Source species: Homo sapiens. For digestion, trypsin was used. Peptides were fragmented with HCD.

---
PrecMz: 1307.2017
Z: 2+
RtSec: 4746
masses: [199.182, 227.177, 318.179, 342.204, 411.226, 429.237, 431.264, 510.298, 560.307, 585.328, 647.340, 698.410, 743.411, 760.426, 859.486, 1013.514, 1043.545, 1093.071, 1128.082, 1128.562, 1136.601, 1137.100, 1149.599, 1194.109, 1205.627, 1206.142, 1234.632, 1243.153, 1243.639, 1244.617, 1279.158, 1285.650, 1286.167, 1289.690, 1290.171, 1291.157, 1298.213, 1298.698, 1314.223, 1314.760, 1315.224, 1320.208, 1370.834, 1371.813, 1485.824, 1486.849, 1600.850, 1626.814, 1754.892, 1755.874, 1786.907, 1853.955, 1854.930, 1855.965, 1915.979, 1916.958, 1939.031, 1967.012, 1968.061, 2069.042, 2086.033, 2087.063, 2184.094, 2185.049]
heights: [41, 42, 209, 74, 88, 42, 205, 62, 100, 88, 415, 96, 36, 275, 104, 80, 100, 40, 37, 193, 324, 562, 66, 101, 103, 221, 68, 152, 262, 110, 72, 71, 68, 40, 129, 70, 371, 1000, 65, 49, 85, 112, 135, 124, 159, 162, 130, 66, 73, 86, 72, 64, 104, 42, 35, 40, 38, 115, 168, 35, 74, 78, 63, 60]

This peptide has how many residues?
Number of residues: 24.

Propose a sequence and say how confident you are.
{"ILDSVGIEADDDRLNKVISELNGK": "99%"}

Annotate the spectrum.
199.182 -> a2, 227.177 -> b2, 318.179 -> y3, 342.204 -> b3, 411.226 -> b4-H2O, 429.237 -> b4, 431.264 -> y4, 510.298 -> b5-H2O, 560.307 -> y5, 585.328 -> b6, 647.340 -> y6, 698.410 -> b7, 743.411 -> y13++, 760.426 -> y7, 859.486 -> y8, 1013.514 -> b10, 1043.545 -> y19++, 1093.071 -> y20++, 1128.082 -> y21-NH3++, 1128.562 -> b11, 1136.601 -> y21++, 1137.100 -> y21++ M+1, 1194.109 -> y22++, 1205.627 -> b22++, 1298.698 -> parent-NH3++, 1370.834 -> y12, 1485.824 -> y13, 1600.850 -> y14, 1626.814 -> b15, 1754.892 -> b16, 1786.907 -> y16, 1853.955 -> b17, 1915.979 -> y17, 1967.012 -> b18, 2069.042 -> y19-NH3

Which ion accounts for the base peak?
The signal at m/z 1298.698 is annotated parent-NH3++: the whole peptide after loss of ammonia.